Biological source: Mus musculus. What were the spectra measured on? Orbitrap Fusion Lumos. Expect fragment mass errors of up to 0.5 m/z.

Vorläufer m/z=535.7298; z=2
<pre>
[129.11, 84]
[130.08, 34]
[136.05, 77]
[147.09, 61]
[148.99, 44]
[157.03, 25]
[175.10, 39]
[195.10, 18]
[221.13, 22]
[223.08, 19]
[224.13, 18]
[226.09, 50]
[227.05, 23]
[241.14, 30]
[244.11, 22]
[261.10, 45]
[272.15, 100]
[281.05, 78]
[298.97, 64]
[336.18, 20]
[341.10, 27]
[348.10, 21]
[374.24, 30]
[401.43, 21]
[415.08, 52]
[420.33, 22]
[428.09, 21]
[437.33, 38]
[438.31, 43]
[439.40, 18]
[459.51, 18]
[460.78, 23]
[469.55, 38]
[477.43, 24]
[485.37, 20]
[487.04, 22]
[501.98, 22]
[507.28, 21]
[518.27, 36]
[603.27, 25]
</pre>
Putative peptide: NGS[+79.9663]ETQLNK (secure)
Elemental formula: C39H68N13O20P | Theoretical neutral mass: 1069.4441 Da | Precursor error: +0.9 ppm | Cleavages seen: 4 of 8 | Species: Mus musculus | Measured neutral mass: 1069.445 Da | Residues the ladder does not order: N1-E4, T5-Q6
Explained peaks:
y1-18	129.11
y1	147.09
b3-98	241.14
y2-17	244.11
y2	261.10
y3	374.24
prec-98^2+	487.04
y5	603.27